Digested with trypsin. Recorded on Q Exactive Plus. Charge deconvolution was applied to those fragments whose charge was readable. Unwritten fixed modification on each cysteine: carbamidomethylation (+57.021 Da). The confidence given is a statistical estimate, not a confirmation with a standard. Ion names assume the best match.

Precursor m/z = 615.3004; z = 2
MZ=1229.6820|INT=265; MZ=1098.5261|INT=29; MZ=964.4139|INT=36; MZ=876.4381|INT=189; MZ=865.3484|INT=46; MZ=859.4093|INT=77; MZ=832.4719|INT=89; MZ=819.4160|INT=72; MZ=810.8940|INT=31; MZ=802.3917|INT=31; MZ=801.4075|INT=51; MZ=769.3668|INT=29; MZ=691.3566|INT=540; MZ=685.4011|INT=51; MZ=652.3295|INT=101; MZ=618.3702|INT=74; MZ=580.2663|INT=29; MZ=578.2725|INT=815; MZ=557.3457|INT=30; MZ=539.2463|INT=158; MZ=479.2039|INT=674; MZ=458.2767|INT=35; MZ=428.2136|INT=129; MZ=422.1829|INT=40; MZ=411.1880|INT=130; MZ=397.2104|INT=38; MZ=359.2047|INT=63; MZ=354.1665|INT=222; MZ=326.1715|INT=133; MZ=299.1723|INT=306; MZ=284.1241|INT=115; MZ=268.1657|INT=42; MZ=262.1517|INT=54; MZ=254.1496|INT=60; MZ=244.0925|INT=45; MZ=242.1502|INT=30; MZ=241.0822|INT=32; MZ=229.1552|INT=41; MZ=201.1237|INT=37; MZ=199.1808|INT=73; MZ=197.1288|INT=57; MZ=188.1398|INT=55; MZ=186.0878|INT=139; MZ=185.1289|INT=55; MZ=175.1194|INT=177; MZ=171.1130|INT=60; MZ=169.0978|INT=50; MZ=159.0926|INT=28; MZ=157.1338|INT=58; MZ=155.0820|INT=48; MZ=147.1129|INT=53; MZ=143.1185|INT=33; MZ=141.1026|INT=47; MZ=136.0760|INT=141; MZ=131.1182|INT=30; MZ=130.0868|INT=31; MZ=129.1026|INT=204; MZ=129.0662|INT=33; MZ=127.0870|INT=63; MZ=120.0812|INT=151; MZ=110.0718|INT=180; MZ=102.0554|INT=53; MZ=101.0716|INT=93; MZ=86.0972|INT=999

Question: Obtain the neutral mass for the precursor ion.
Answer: Evaluating 2 × (m/z − 1.00728) gives 1228.586 Da.

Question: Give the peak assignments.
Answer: y1 = 175.1194; y2 = 262.1517; y3 = 422.1829; y4 = 479.2039; y5 = 578.2725; y6 = 691.3566; y7 = 819.4160; y8 = 876.4381; b2 = 241.0822; b3 = 354.1665; b4 = 411.1880; b5 = 539.2463; b6 = 652.3295; y7-H2O = 801.4075; y7-NH3 = 802.3917; y8-NH3 = 859.4093; a3 = 326.1715; int. IG-CO = 143.1185; int. IG = 171.1130; int. GQ = 186.0878; int. QI = 242.1502; int. IGQ = 299.1723; int. EIGQ = 428.2136; immonium L/I = 86.0972; immonium Q = 101.0716; immonium E = 102.0554

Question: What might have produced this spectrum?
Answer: (-17.03)-QEIGQIVGCSR
Chance of being right: 99%

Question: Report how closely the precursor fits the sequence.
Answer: Compared with the calculated m/z (615.3008), the error amounts to -0.6 ppm.

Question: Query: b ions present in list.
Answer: b2, b3, b4, b5 and b6.